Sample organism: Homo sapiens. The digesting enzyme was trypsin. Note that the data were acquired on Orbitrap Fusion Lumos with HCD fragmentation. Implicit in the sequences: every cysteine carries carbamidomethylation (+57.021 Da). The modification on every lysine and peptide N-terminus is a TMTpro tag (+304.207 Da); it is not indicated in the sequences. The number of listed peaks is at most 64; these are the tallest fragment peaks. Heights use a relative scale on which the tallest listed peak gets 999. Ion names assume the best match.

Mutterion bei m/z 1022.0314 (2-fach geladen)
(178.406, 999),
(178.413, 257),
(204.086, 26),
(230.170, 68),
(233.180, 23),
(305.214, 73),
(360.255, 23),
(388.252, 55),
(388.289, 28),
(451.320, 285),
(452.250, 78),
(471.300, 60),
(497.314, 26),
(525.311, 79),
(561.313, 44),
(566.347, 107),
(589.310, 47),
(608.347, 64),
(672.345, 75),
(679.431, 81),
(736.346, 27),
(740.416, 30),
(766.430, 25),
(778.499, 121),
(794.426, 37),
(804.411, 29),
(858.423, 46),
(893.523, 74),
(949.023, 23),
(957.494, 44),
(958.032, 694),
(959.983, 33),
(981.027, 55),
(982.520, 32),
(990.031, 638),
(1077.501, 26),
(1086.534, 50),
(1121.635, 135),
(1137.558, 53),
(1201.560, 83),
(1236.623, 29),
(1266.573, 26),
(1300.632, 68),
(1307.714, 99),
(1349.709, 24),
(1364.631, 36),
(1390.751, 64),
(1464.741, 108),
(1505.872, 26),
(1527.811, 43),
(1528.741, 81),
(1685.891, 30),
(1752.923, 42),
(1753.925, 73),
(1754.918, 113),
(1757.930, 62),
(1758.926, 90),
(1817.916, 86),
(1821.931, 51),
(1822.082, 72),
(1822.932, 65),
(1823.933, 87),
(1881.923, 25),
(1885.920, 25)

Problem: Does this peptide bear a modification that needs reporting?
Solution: Yes. What should be reported: oxidation on M1 and oxidation on M3.

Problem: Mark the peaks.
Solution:
  451.320 y1 +K
  566.347 y2 +D
  679.431 y3 +L
  778.499 y4 +V
  893.523 y5 +D
  1121.635 y7 +VE
  1307.714 y8 +W
  452.250 b1 +M[Oxidation]
  589.310 b2 +H
  736.346 b3 +M[Oxidation]
  1364.631 b8
  1390.751 y9-CH4SO
  1527.811 y10-CH4SO
  525.311 b2-CH4SO
  672.345 b3-CH4SO
  858.423 b4-CH4SO
  957.494 b5-CH4SO
  1086.534 b6-CH4SO
  1201.560 b7-CH4SO
  1300.632 b8-CH4SO
  1528.741 b10-CH4SO
  990.031 prec-CH4SO²⁺
  305.214 intact tag

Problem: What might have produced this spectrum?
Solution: M[Oxidation]HM[Oxidation]WVEDVLDK 99%

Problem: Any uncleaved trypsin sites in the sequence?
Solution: No site was missed.

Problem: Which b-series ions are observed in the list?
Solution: b1, b2, b3 and b8.

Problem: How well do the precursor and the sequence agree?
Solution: The expected m/z is 1022.0304, making the error +1.0 ppm.